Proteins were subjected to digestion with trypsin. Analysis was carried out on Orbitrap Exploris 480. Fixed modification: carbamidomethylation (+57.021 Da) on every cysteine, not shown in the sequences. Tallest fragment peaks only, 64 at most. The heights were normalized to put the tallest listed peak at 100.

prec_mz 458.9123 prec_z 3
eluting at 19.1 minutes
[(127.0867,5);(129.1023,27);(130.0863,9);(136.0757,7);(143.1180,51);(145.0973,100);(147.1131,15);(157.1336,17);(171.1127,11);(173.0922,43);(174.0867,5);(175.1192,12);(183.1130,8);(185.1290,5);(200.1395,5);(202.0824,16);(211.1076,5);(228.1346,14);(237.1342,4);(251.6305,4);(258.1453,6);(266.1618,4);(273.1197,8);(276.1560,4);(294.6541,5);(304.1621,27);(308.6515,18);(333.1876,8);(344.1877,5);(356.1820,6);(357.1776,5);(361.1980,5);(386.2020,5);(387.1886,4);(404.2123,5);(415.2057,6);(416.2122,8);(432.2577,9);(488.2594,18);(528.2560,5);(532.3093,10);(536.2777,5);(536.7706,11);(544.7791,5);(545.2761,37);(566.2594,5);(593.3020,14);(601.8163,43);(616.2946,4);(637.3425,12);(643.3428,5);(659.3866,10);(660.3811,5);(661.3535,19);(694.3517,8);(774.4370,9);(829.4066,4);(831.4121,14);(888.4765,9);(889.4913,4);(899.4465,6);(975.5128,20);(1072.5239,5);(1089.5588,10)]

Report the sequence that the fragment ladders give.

The precursor at m/z 458.9123, charge 3+, has a neutral mass of 1373.715 Da.

y series, read from the C-terminus, beginning at water plus a proton (19.018):
y1 147.1131: +128.0953 = K
y2 276.1560: +129.0429 = E
y3 404.2123: +128.0563 = Q
y4 532.3093: +128.0970 = K
y5 661.3535: +129.0442 = E
y6 774.4370: +113.0835 = L/I
y7 888.4765: +114.0395 = N
y8 975.5128: +87.0363 = S
y9 1089.5588: +114.0460 = N
End of the y ladder to MH+: 285.16 = a gap (could be E + R, or V + W, in either order)

So far the sequence reads <gap 285.16>NSNLEKQEK, with masses in place of the unread parts. L is written for L/I.

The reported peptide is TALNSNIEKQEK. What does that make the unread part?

Gap 285.16 -> TAL (285.169)
The peptide's calculated mass is 1373.715 Da.

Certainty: confident, 99%
Identified fragments: 147.11 (y1); 276.16 (y2); 404.21 (y3); 532.31 (y4); 661.35 (y5); 774.44 (y6); 888.48 (y7); 975.51 (y8); 488.26 (y8++); 1089.56 (y9); 545.28 (y9++); 637.34 (y11++); 173.09 (b2); 129.10 (y1-H2O); 130.09 (y1-NH3); 258.15 (y2-H2O); 386.20 (y3-H2O); 387.19 (y3-NH3); 643.34 (y5-H2O); 1072.52 (y9-NH3); 536.28 (y9-H2O++); 536.77 (y9-NH3++); 145.10 (a2); 157.13 (internal AL-CO); 174.09 (internal NS-CO); 185.13 (internal AL); 200.14 (internal LN-CO); 202.08 (internal NS); 228.13 (internal LN); 357.18 (internal NIE)
Likely interfering peptide: HVHQNVNLVTGR (3+, m/z 458.58): 175.12 (y1); 237.13 (b2); 333.19 (y3); 432.26 (y4); 616.29 (b5); 659.39 (y6); 829.41 (b7)